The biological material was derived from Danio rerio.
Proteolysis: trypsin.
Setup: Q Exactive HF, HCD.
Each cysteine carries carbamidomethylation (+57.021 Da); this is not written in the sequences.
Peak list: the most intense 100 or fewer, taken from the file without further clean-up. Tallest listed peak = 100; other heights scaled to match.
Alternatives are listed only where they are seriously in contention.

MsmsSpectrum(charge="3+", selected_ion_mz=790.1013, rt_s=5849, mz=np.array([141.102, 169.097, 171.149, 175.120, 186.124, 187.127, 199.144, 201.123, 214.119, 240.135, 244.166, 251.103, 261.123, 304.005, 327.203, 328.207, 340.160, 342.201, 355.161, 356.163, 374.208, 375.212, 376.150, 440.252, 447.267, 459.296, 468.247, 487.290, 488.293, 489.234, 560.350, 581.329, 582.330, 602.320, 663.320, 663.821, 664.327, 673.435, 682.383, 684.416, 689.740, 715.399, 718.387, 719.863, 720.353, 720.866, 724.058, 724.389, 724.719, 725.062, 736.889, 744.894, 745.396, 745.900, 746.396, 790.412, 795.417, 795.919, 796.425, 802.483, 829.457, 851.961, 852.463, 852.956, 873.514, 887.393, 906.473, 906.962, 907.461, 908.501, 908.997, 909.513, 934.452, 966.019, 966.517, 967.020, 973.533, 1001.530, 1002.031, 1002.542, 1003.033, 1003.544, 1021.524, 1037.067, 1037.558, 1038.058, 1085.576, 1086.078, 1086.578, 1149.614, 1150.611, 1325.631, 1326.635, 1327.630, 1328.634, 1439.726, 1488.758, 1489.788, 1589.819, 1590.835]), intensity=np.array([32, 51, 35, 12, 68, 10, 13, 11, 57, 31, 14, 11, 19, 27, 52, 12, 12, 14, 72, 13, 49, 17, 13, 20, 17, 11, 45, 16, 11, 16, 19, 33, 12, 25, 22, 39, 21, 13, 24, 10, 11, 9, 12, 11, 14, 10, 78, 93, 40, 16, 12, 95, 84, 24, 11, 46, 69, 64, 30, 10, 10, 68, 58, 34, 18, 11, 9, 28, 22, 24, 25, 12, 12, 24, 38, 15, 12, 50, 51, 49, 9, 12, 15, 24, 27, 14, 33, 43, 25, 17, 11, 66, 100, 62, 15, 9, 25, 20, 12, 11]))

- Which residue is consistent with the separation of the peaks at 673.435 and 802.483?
  The spacing comes out at 129.048. That corresponds to glutamate (E), residue mass 129.043.

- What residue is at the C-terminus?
  Lysine, symbol K.

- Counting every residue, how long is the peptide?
  Length: 22 residues.

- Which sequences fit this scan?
  VVPAADIITPNQFEAELLSGRK
Confidence: 99%
Alternative assignments: none found

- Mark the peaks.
  447.267 = y4, 560.350 = y5, 673.435 = y6, 802.483 = y7, 873.514 = y8, 1149.614 = y10, 744.894 = y13(2+), 1589.819 = y14, 795.417 = y14(2+), 851.961 = y15(2+), 908.501 = y16(2+), 966.019 = y17(2+), 1001.530 = y18(2+), 1085.576 = y20(2+), 724.058 = y20(3+), 199.144 = b2, 171.149 = a2, 240.135 = PAA internal, 340.160 = PNQ internal, 342.201 = DII internal, 355.161 = PAAD internal, 468.247 = PAADI internal, 581.329 = PAADII internal, 356.163 = PAAD internal 13C, 582.330 = PAADII internal 13C, 724.389 = y20(3+) 13C, 724.719 = y20(3+) 13C2, 745.396 = y13(2+) 13C, 745.900 = y13(2+) 13C2, 746.396 = y13(2+) 13C3, 795.919 = y14(2+) 13C, 796.425 = y14(2+) 13C2, 852.463 = y15(2+) 13C, 908.997 = y16(2+) 13C, 966.517 = y17(2+) 13C, 967.020 = y17(2+) 13C2, 1002.031 = y18(2+) 13C, 1002.542 = y18(2+) 13C2, 1086.078 = y20(2+) 13C, 1086.578 = y20(2+) 13C2, 1150.611 = y10 13C, 1590.835 = y14 13C